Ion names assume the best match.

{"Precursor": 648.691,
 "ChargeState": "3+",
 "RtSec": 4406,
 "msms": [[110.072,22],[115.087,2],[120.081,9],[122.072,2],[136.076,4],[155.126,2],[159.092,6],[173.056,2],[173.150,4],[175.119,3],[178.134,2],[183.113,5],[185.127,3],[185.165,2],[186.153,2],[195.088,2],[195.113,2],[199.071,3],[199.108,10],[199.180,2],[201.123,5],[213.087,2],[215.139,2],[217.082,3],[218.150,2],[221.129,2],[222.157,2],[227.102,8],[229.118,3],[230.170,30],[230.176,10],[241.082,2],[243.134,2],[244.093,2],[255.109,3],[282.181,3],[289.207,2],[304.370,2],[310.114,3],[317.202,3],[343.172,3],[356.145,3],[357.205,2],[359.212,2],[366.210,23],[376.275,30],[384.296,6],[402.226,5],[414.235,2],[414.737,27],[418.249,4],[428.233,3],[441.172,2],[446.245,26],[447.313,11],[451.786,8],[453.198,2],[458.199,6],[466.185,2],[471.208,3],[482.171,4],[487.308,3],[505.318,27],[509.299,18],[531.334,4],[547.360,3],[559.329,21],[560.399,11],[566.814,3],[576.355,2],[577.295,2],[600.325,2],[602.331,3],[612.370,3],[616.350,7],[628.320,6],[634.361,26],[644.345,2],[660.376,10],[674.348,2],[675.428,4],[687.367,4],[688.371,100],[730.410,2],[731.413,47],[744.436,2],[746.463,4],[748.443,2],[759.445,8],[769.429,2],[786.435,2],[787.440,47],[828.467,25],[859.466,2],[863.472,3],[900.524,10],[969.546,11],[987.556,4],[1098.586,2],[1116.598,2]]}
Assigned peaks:
376.275	y1+
505.318	y2+
634.361	y3+
731.413	y4+
366.210	y4++
828.467	y5+
414.737	y5++
317.202	b1+
446.245	b2+
559.329	b3+
688.371	b4+
787.440	b5+
900.524	b6+
987.556	b7+
1116.598	b8+
487.308	y2-H2O+
616.350	y3-H2O+
357.205	y4-H2O++
428.233	b2-H2O+
769.429	b5-H2O+
969.546	b7-H2O+
1098.586	b8-H2O+
289.207	a1+
418.249	a2+
531.334	a3+
660.376	a4+
759.445	a5+
183.113	int. IS-H2O
195.113	int. PP
199.071	int. SE-H2O
199.108	int. EP-CO
201.123	int. IS
215.139	int. EI-CO
217.082	int. SE
227.102	int. EP
229.118	int. EV
243.134	int. EI
356.145	int. PEE
453.198	int. EPPE
230.170	cleaved tag
Call: (tmt)-SEIEVISEPPEEK(tmt)
Assignment confidence: high, 99%
Alternative assignments: none in contention
PTMs: a TMT 6/10/11-plex tag on the N-terminus and a TMT 6/10/11-plex tag on K13
Calculated monoisotopic mass: 1943.0505 Da
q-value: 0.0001
Source protein: SLIT-ROBO Rho GTPase-activating protein 2 (SRGAP2, O75044)
Position in protein: 799-811
Protein's organism: Homo sapiens

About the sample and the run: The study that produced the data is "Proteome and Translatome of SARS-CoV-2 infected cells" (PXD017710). The material is from Homo sapiens. Sample conditions: run type: fraction series; material: cells; fraction: 1. Digested with trypsin. Precursors were fragmented using HCD; instrument: Q Exactive HF.